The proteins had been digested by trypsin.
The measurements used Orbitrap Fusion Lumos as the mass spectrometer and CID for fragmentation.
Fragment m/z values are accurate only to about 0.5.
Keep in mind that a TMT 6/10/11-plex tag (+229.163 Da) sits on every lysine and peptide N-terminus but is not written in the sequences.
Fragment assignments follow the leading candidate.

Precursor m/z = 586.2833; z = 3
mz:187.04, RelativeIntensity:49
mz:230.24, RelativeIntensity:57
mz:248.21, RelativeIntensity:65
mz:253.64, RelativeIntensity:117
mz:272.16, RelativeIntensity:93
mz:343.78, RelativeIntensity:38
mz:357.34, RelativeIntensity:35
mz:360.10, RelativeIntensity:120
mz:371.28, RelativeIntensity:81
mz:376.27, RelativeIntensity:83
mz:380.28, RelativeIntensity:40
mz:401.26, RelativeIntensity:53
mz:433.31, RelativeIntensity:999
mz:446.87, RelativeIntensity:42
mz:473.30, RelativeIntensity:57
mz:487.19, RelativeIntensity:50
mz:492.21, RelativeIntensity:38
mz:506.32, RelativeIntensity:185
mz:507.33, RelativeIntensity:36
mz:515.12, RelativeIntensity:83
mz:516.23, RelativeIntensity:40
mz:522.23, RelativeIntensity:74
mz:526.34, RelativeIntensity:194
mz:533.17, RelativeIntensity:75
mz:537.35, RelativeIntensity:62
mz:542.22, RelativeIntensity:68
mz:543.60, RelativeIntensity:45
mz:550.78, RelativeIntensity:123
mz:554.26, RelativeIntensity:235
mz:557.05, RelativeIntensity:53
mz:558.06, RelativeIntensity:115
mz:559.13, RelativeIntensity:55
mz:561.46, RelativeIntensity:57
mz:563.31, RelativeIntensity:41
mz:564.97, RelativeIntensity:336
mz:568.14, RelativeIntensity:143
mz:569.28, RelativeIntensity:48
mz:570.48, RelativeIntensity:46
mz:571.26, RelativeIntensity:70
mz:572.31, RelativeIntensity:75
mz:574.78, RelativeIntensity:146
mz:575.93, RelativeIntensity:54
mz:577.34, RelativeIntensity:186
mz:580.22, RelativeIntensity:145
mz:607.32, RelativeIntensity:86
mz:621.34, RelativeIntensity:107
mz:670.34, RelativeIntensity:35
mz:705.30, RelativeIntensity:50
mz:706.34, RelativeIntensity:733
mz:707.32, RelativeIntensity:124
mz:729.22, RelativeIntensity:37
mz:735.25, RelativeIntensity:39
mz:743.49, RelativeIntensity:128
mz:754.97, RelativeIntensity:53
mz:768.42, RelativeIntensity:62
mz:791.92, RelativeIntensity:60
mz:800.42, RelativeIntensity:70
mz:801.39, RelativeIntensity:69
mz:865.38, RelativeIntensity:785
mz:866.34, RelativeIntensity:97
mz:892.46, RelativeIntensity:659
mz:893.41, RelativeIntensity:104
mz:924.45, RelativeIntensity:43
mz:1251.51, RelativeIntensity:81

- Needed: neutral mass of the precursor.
  Subtract 1.00728 from the m/z and multiply the result by 3: 1755.828 Da.

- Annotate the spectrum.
  433.31 is y7++ | 865.38 is y7 | 706.34 is b4 | 892.46 is b5 | 526.34 is y8++ | 506.32 is y4 | 580.22 is precursor-H2O+++ | 743.49 is b10++ | 707.32 is b4 M+1 | 253.64 is y4++ | 621.34 is y5 | 893.41 is b5 M+1 | 866.34 is y7 M+1 | 272.16 is y2 | 607.32 is b3 | 1251.51 is b8 | 768.42 is y6 | 791.92 is b11++ | 492.21 is b2 | 507.33 is y4 M+1

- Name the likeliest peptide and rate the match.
  FDDVWPM[Oxidation]DPHPR (almost certain)

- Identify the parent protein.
  HCLS1-associated protein X-1 (HAX1, O00165), residues 169 to 180.

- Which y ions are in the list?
  y2, y4, y5, y6, y7 and y8.

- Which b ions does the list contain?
  b2, b3, b4, b5, b8, b10 and b11.